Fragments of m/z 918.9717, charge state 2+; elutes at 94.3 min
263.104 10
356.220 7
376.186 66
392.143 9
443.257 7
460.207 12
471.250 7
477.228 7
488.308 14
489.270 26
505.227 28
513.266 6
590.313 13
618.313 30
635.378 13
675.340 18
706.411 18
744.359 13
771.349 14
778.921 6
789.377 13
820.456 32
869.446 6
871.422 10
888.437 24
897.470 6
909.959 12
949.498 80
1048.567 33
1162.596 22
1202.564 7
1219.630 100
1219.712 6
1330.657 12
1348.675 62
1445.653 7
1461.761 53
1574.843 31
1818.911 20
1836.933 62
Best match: FDILEGNVENAFDIIK (0.99)
Mods: none | Chemical formula: C84H129N19O27 | Theoretical neutral mass: 1835.9305 Da | Error: -0.9 ppm | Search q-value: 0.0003 | Protein match: Fibulin-1 (fbln1, A0A8D0D4E3) | Measured neutral mass: 1835.929 Da | Residues whose order the peaks leave open: F1-D2, D13-K16
What each peak is: 263.104 is b2; 356.220 is int ILE; 376.186 is b3; 488.308 is y4; 489.270 is b4; 618.313 is b5; 635.378 is y5; 675.340 is b6; 706.411 is y6; 778.921 is y14-18^2; 789.377 is b7; 820.456 is y7; 871.422 is b8-17; 888.437 is b8; 909.959 is prec-18^2; 949.498 is y8; 1048.567 is y9; 1162.596 is y10; 1202.564 is b11; 1219.630 is y11; 1330.657 is y12-18; 1348.675 is y12; 1461.761 is y13; 1574.843 is y14; 1836.933 is prec

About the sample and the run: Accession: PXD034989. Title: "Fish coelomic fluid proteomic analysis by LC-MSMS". enzyme=trypsin. The experiment used timsTOF Pro as its mass spectrometer.